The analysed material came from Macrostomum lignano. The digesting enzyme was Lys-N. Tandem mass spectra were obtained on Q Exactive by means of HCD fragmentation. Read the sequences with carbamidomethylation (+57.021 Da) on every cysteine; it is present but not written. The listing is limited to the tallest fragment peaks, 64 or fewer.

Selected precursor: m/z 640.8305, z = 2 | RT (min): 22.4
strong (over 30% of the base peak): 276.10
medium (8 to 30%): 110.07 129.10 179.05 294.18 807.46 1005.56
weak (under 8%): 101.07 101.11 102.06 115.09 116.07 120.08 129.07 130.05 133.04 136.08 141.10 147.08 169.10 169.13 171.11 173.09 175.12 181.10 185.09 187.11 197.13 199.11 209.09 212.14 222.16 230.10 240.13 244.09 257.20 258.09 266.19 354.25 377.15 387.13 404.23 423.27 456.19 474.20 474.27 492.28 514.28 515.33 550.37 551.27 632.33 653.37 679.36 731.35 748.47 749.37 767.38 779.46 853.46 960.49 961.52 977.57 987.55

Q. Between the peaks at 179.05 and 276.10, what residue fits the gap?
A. The residue matching the gap of 97.05 is proline (P), residue mass 97.05.

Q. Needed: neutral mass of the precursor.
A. With 1.00728 as the proton mass, (m/z − 1.00728) × 2 = 1279.646 Da.

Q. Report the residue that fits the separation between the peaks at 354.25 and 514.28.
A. The spacing of 160.03 matches cysteine (C) with carbamidomethylation, whose residue mass is 160.03.

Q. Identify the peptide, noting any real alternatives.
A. KKPCPPVPTPC (very high)

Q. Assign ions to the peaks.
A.
276.10: y2
179.05: y1
807.46: b7
294.18: internal PPV
1005.56: b9
258.09: y2-H2O
987.55: b9-H2O
551.27: internal PCPPV
767.38: y7
474.20: y4
456.19: y4-H2O
257.20: b2
492.28: internal PPVPT
749.37: y7-H2O
514.28: b4
377.15: y3
171.11: internal PT-CO
199.11: internal PT
779.46: a7
133.04: imm C(cam)
181.10: internal PT-H2O
101.11: a1
197.13: internal PV
169.13: internal PV-CO
404.23: b7++
354.25: b3

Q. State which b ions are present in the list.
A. b2, b3, b4, b7 and b9.

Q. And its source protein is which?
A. VWFA domain-containing protein (A0A1I8JFZ9), residues 1605 to 1615 (other genes whose proteins hold it: 7).

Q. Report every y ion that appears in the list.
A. y1, y2, y3, y4 and y7.

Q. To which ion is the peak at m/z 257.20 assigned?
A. Ion: b2. m/z: 257.20. Corresponds to the first 2 residues (KK), charge 1+.